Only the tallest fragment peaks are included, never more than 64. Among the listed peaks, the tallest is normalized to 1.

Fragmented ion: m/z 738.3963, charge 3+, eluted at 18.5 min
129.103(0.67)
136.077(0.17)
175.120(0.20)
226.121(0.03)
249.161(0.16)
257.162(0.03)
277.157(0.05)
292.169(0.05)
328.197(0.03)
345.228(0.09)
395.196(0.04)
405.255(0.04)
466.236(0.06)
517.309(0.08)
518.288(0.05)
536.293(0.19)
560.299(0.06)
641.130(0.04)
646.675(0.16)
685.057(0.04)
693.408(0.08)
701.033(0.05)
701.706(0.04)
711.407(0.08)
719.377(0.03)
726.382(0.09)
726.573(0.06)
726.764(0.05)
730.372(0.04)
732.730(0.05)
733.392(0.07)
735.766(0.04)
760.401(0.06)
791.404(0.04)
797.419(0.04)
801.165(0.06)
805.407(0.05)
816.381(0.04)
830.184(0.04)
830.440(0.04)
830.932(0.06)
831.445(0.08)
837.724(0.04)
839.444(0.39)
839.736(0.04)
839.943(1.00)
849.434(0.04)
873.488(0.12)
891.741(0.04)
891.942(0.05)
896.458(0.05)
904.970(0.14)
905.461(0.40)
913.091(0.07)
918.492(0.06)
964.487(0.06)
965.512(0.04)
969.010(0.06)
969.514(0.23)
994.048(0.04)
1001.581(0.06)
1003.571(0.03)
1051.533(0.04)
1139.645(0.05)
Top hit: LYKMPENAQHKLQDTLQR, 0.99
Elemental formula: C96H157N29O29S
Intensity explained: 30%
Cleavages seen: 8 of 17
Protein match: Stage IV sporulation protein A (DEACI_2607, A0A8S0Y3G1)
Residues: 463-480
Taxon: Acididesulfobacillus acetoxydans
Measured neutral mass: 2212.167 Da
Residues the ladder does not order: L1-Y2, P5-H10, Q13-D14, T15-Q17
Fragment matches: 175.120 -> y1, 517.309 -> y4, 760.401 -> y6, 873.488 -> y7, 1001.581 -> y8, 839.444 -> y14++, 904.970 -> y15++, 969.010 -> y16++, 277.157 -> b2, 405.255 -> b3, 536.293 -> b4, 830.440 -> y14-H2O++, 830.932 -> y14-NH3++, 896.458 -> y15-NH3++, 518.288 -> b4-H2O, 249.161 -> a2, 136.077 -> Y immonium

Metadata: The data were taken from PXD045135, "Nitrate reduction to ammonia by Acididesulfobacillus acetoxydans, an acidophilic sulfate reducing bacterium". The sample under study is from Acididesulfobacillus acetoxydans. Conditions of this sample: strain: DSM 29876; material: cells; medium: anoxic basal medium with glycerol and yeast extract; time: mid-exponential phase; treatment: sulfate as electron acceptor (20 mM sulfate). Protein cleavage by trypsin. Instrument: Orbitrap Exploris 480 (fragmentation by HCD).